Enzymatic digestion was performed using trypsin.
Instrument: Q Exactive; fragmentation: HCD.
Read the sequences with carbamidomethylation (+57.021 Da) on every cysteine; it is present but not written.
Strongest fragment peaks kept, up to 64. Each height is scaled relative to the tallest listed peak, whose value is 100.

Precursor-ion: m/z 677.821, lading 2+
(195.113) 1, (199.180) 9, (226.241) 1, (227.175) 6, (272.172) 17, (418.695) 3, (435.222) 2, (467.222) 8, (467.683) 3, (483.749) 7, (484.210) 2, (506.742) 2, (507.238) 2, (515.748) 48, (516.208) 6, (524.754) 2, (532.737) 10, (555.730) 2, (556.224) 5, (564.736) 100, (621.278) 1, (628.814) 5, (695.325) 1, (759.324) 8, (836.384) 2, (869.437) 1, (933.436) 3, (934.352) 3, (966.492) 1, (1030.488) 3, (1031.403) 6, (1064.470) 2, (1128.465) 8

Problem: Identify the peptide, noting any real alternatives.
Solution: LLPPPM(ox)NHS(ph)PR [very high, 99%]

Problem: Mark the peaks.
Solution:
195.113 internal PP
199.180 a2
227.175 b2
272.172 y2
418.695 y7-98^2+
467.222 y8-98^2+
467.683 y7^2+
484.210 y8-64^2+
515.748 y9-98^2+
516.208 y8^2+
532.737 y9-64^2+
555.730 y9-18^2+
556.224 y9-17^2+
564.736 y9^2+
621.278 y10^2+
836.384 y7-98
933.436 y8-98
934.352 y7
1030.488 y9-98
1031.403 y8
1064.470 y9-64
1128.465 y9

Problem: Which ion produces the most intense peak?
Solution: m/z 564.736, ion y9^2+, the last 9 residues (PPPMNHSPR), charge 2+.

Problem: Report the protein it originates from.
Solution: RNA-binding protein-like protein (At4g28990, F4JM55), residues 243 to 253; the same sequence is also encoded elsewhere (other genes: 2).

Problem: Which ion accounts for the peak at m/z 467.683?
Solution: That's y7^2+ at m/z 467.683, in other words the last 7 residues (PMNHSPR), charge 2+.